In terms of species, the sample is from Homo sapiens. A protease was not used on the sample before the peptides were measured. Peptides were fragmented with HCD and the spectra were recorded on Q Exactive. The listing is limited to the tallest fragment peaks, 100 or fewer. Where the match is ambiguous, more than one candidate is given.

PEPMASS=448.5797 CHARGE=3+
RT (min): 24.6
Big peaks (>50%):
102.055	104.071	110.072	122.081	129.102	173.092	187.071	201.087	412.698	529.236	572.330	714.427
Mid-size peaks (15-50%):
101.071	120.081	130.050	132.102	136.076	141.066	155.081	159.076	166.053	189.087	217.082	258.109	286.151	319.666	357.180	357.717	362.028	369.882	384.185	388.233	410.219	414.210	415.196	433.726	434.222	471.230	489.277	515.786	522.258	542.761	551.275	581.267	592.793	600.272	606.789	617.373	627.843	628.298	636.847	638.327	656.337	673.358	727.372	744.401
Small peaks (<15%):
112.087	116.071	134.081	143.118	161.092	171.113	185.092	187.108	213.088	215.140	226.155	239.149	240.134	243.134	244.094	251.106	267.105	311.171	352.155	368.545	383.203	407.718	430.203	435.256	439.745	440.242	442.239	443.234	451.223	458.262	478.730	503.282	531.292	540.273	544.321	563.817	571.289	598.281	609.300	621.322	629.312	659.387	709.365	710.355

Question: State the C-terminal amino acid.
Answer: Leucine or isoleucine, i.e. L/I.

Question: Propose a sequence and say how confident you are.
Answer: AELNEKKNERL
Probability correct: 0.99

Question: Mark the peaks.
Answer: 102.055 = Imm-E, 112.087 = Imm-R-NH3, 132.102 = y1, 173.092 = a2, 201.087 = b2, 515.786 = y8 2+, 531.292 = y4, 563.817 = y9-NH3 2+, 572.330 = y9 2+, 627.843 = y10-H2O 2+, 636.847 = y10 2+, 659.387 = y5

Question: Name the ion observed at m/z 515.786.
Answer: Assignment for m/z 515.786: y8 2+, i.e. the last 8 residues (NEKKNERL), charge 2+.

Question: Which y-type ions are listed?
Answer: y1, y4, y5, y8, y9 and y10.

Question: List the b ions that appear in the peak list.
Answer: b2.

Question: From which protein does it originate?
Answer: Serine/arginine repetitive matrix protein 2 (SRRM2, Q9UQ35), residues 125 to 135.